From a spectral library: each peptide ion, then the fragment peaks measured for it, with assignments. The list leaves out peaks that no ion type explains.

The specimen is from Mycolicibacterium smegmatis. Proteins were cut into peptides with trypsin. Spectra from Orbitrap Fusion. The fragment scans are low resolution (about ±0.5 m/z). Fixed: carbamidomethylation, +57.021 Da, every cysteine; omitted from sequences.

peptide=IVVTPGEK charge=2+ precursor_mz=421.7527
129.20	20	y1-H2O
130.14	39	y1-NH3
147.16	25	y1
185.20	65	a2
213.08	26	b2
258.13	16	y2-H2O
284.15	28	a3
333.18	6	y3
430.27	100	y4
431.18	11	y4 iso1
531.29	13	y5
612.41	6	y6-H2O
630.27	10	y6
Conf.: 0.99

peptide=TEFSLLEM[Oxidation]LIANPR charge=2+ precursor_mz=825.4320
175.19	37	y1
203.11	42	a2
213.09	28	b2-H2O
231.09	86	b2
255.17	27	y2-NH3
272.18	90	y2
368.20	17	y3-H2O
369.25	28	y3-NH3
378.19	27	b3
386.27	50	y3
447.14	37	b4-H2O
457.24	100	y4
458.21	23	y4 iso1
570.39	64	y5
683.43	27	y6
830.54	37	y7
959.55	47	y8
1072.67	51	y9
1073.53	19	y9 iso1
Conf.: 0.99

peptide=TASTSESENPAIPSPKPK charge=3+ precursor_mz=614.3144
129.10	11	y1-H2O
145.09	49	a2
173.14	34	b2
226.15	41	y2-H2O
244.17	19	y2
260.04	7	b3
327.31	7	y6++
445.28	7	b9-H2O++
469.27	22	y4
470.36	6	y4 iso1
549.34	7	a6
556.41	7	y5
635.43	11	y6-H2O
653.46	100	y6
654.40	40	y6 iso1
741.11	7	y14++
766.53	19	y7
889.41	15	b9-H2O
907.50	22	b9
908.46	14	b9 iso1
934.57	21	y9
935.66	14	y9 iso1
1264.78	6	y12
Conf.: 0.99

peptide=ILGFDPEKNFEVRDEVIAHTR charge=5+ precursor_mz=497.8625
120.23	51	Imm-F
175.21	33	y1
199.18	100	a2
209.17	14	b2-H2O
227.16	47	b2
242.69	11	y4++
276.15	22	y2
396.25	11	y3-NH3
399.48	14	y10+++
413.31	38	y3
484.29	73	y4
485.29	14	y4 iso1
572.37	20	b10-H2O++ or y14+++
597.38	28	y5
598.63	84	y10++
647.62	95	y16+++
663.04	29	y11++
685.96	35	y17+++
736.61	47	y12++
754.06	25	y19+++
793.56	98	y13++
857.79	99	y14++
922.27	49	y15++
970.82	45	y16++
Conf.: 0.99

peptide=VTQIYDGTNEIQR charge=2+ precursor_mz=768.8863
136.12	18	Imm-Y
158.05	5	y1-NH3
173.17	12	a2
175.09	37	y1
183.12	27	b2-H2O
201.12	8	b2
303.21	11	y2
311.23	50	b3-H2O
329.25	27	b3
414.25	5	a4
416.27	10	y3
442.31	10	b4
545.22	8	y4
642.38	6	y5-NH3
759.50	6	b7-H2O
817.45	54	y7
818.47	13	y7 iso1
915.45	5	y8-NH3
932.50	51	y8
933.46	9	y8 iso1
1077.60	6	y9-H2O
1078.57	7	y9-NH3
1095.56	100	y9
1096.58	34	y9 iso1
1208.68	33	y10
1209.62	15	y10 iso1
Conf.: 0.99